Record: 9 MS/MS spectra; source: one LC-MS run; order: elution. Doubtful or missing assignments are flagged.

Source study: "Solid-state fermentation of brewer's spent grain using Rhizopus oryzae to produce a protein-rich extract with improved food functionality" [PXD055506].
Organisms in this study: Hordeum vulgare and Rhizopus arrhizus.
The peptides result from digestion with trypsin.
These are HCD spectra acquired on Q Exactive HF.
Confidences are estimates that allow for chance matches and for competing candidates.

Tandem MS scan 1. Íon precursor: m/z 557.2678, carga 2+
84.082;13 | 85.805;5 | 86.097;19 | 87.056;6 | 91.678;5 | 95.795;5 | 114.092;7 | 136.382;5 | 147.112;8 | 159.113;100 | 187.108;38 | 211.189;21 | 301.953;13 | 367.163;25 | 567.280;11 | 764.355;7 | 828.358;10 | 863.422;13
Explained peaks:
84.082: immonium K-NH3
86.097: immonium L/I
87.056: immonium N
147.112: y1
159.113: a2
187.108: b2
367.163: y3
567.280: y5
764.355: y7-CH4SO
828.358: y7
863.422: y8-CH4SO
Suggested sequence: SVVNM(ox)SLGM(diox)K
Assignment confidence: very likely
Not ruled out: n/a
Calculated monoisotopic mass: 1112.5206 Da | Share of listed intensity explained: 80%

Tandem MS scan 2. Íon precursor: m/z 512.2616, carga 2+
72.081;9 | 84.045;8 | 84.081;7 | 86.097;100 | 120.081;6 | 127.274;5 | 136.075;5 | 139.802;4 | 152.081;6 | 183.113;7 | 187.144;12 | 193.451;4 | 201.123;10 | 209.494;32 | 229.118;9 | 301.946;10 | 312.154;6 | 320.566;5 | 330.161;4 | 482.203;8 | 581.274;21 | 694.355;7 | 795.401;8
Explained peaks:
72.081: immonium V
86.097: immonium L/I
201.123: a2
229.118: b2
312.154: b3-H2O
330.161: b3
482.203: y4
581.274: y5
694.355: y6
795.401: y7
Suggested sequence: IDTIVM(diox)GSR
Assignment confidence: very likely
Not ruled out: n/a
Calculated monoisotopic mass: 1022.5066 Da | Share of listed intensity explained: 62% | From protein: UspA domain-containing protein (LOC123445689, A0A8I7B3S1) | Position in protein: 126-134

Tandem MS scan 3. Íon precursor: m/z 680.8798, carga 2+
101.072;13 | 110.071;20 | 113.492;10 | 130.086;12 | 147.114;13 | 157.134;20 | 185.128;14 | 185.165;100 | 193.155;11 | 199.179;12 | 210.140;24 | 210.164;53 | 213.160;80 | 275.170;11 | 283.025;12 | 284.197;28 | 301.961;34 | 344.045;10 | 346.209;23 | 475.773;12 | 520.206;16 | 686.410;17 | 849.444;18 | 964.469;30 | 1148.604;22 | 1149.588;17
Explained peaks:
130.086: y1-NH3
147.114: y1
157.134: int AL-CO
185.128: int AL
185.165: a2
213.160: b2
275.170: y3
284.197: b3
346.209: y4
686.410: y8
849.444: y9
964.469: y10
1148.604: y12
Suggested sequence: LVALDM(diox)GALVAGAK
Assignment confidence: very likely
Not ruled out: n/a
Calculated monoisotopic mass: 1359.7432 Da | Share of listed intensity explained: 61%

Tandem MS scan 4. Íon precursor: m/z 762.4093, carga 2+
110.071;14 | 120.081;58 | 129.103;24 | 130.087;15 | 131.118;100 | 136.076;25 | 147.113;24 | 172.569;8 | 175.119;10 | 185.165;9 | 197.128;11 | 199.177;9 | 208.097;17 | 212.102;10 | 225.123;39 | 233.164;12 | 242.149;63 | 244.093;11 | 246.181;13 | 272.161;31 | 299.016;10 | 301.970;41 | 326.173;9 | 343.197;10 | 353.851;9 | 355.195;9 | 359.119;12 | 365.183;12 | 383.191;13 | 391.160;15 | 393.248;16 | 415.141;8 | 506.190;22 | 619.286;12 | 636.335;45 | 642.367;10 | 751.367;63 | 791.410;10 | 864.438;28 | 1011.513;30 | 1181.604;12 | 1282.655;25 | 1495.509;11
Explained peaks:
120.081: immonium F
129.103: y1-H2O
130.087: y1-NH3
147.113: y1
225.123: b2-NH3
242.149: b2
244.093: int NE
246.181: y2
272.161: int TGL
326.173: b3-NH3
343.197: b3
359.119: int N(deam)NE
383.191: b4-NH3
391.160: int NEF
393.248: y3
506.190: int N(deam)NEF
636.335: y5
642.367: b6-H2O
751.367: y6
864.438: y7
1011.513: y8
1181.604: y10
1282.655: y11
Suggested sequence: LQTGLFIN(deam)NEFVK
Assignment confidence: very likely
Not ruled out: n/a
Calculated monoisotopic mass: 1522.8031 Da | Share of listed intensity explained: 63%

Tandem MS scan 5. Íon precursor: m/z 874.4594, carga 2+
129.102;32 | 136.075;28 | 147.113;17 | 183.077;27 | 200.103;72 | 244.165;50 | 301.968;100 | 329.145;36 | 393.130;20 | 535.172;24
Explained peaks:
129.102: y1-H2O
136.075: immonium Y
147.113: y1
183.077: b2-NH3
200.103: b2
244.165: y2
329.145: b3
Suggested sequence: AQEALVEVYTNWVPK selected as M+1
Assignment confidence: very likely
Not ruled out: n/a
Calculated monoisotopic mass: 1745.8988 Da | Share of listed intensity explained: 65% | From protein: UDP-glucose 6-dehydrogenase (G6F51_010883, A0A9P6Y0D8) | Position in protein: 191-205

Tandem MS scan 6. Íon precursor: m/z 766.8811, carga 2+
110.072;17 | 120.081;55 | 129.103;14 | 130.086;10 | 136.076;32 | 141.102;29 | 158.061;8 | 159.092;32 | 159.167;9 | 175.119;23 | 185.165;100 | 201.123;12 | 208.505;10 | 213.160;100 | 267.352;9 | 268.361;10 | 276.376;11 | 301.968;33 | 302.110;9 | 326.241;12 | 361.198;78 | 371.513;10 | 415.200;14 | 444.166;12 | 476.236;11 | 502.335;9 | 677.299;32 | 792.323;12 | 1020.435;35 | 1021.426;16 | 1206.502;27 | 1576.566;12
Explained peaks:
159.092: immonium W
175.119: y1
185.165: a2
213.160: b2
326.241: b3
361.198: y2
677.299: y5
792.323: y6
1020.435: y8
1206.502: y9
Suggested sequence: VILWDIDSNDWR selected as M+1
Assignment confidence: near certain
Not ruled out: n/a
Calculated monoisotopic mass: 1530.7467 Da | Share of listed intensity explained: 56%

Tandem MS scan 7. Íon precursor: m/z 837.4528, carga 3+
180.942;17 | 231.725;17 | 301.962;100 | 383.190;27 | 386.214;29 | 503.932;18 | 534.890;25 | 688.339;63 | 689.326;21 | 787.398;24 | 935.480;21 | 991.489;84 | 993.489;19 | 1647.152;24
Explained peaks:
386.214: y3
688.339: y6
787.398: y7
991.489: y9
Suggested sequence: ATELLTVLEGTLYLGFVTSNPNR selected as M+2
Assignment confidence: toss-up
Not ruled out: n/a

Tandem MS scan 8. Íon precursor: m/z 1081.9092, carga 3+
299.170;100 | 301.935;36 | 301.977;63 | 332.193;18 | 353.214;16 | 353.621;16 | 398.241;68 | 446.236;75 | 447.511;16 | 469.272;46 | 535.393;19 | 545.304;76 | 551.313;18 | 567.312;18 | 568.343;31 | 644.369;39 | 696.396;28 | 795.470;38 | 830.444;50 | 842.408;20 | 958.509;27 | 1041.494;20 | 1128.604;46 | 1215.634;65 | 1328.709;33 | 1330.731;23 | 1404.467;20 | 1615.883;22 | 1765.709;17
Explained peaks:
299.170: b3
332.193: y3
398.241: b4
446.236: y4
469.272: b5
545.304: y5
551.313: b6-NH3
568.343: b6
644.369: y6
696.396: b7
795.470: b8
830.444: y7
958.509: y8
1128.604: y10
1215.634: y11
1328.709: y12
1615.883: y15
Suggested sequence: ANLVAVQVLDDTGSGSVSSIISGLQWVVNNAK selected as M+2
Assignment confidence: near certain
Not ruled out: n/a
Calculated monoisotopic mass: 3240.6990 Da | Share of listed intensity explained: 73%

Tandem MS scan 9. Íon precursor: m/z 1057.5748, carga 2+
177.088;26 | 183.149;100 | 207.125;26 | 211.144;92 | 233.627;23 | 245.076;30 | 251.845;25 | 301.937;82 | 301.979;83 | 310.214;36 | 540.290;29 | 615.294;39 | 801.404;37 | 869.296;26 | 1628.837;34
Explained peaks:
177.088: y2
245.076: b2
615.294: b6
Suggested sequence: EDLTGVVLFVGHVFNPLVSA selected as M+1
Assignment confidence: toss-up
Not ruled out: n/a